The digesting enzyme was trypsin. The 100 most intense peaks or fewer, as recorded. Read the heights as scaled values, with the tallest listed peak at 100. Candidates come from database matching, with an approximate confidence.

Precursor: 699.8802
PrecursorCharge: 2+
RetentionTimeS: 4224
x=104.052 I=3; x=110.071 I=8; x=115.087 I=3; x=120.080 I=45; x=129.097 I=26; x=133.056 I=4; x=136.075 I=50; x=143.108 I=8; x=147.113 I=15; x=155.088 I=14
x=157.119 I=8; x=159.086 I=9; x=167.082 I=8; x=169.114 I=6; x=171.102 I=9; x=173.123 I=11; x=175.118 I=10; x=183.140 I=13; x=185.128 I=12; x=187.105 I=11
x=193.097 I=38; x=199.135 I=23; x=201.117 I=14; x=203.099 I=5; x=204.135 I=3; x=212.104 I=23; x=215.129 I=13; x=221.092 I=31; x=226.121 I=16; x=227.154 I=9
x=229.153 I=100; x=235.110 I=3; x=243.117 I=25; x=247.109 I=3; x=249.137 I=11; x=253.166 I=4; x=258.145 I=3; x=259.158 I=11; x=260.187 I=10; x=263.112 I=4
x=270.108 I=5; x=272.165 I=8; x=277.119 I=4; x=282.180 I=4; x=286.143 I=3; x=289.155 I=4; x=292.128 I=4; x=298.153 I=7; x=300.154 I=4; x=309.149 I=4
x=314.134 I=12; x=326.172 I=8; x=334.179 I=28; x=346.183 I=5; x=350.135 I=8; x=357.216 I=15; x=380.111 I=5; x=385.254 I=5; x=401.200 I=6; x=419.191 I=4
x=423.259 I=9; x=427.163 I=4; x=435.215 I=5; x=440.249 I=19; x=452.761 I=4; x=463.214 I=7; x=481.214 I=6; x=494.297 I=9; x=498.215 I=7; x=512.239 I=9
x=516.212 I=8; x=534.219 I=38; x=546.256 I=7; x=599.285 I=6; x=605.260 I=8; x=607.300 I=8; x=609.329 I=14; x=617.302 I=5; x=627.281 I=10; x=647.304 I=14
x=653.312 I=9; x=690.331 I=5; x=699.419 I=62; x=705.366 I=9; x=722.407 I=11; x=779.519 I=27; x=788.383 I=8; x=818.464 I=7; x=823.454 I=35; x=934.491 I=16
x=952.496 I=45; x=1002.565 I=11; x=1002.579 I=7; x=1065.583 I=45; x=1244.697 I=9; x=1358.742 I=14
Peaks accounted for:
- y(1) +K, 147.113
- y(3) +YL, 423.259
- y(4) +A, 494.297
- y(5) +D, 609.329
- y(6) +I, 722.407
- y(7) +T, 823.454
- y(8) +E, 952.496
- y(9) +L, 1065.583
- b(2) +GY, 221.092
- b(3) +I, 334.179
- y(8)-18, 934.491
- a(2), 193.097
- int IDA, 300.154
- int DAY, 350.135
- int TIDA, 401.200
- immonium Y, 136.075
Best hit: GYILETIDAYLK
Chance of being right: 0.99
PTMs: none | Elemental formula: C66H103N13O20 | Calculated monoisotopic mass: 1397.7442 Da | Share of listed intensity explained: 29% | Order taken from the database: G1-Y2, Y10-L11